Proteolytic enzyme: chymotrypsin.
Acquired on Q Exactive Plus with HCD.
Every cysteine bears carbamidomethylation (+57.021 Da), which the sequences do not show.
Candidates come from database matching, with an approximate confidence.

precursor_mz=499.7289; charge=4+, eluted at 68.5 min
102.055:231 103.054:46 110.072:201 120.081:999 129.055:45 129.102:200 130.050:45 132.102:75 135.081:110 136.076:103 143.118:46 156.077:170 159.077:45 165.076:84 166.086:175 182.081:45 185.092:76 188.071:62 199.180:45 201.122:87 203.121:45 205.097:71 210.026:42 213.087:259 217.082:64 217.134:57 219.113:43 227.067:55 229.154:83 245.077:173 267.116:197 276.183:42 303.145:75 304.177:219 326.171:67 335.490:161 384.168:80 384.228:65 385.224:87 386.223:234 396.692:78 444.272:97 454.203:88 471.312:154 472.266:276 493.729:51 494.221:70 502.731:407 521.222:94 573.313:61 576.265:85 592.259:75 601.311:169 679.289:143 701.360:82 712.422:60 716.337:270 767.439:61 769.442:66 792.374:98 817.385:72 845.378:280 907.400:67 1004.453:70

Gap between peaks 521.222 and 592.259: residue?
The residue matching the gap of 71.037 is alanine (A), residue mass 71.037.

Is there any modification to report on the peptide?
No modifications to list.

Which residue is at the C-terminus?
Residue: histidine (H).

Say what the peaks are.
156.08 y1; 521.22 y4; 592.26 y5; 679.29 y6; 792.37 y7; 396.69 y7(2+); 907.40 y8; 454.20 y8(2+); 1004.45 y9; 502.73 y9(2+); 335.49 y9(3+); 576.27 y10(2+); 304.18 b2; 472.27 b4; 601.31 b5; 716.34 b6; 845.38 b7; 493.73 y9-H2O(2+); 494.22 y9-NH3(2+); 276.18 a2; 444.27 a4; 573.31 a5; 817.39 a7; 159.08 internal-SA; 185.09 internal-PD-CO; 201.12 internal-LS; 213.09 internal-PD; 217.08 internal-ED-CO; 227.07 internal-ED-H2O; 245.08 internal-ED; 326.17 internal-PDL; 102.06 immonium E; 110.07 immonium H; 120.08 immonium F

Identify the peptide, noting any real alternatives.
RFPAEDEFPDLSAHNNH
Confidence in the match: 0.99
Other contenders: nothing close

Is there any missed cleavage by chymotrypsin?
1 (after L11).

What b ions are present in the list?
b2, b4, b5, b6 and b7.

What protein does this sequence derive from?
Creatine kinase B-type (CKB, P12277), residues 13 to 29.

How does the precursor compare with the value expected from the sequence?
The computed m/z is 499.7291; the error is therefore -0.3 ppm.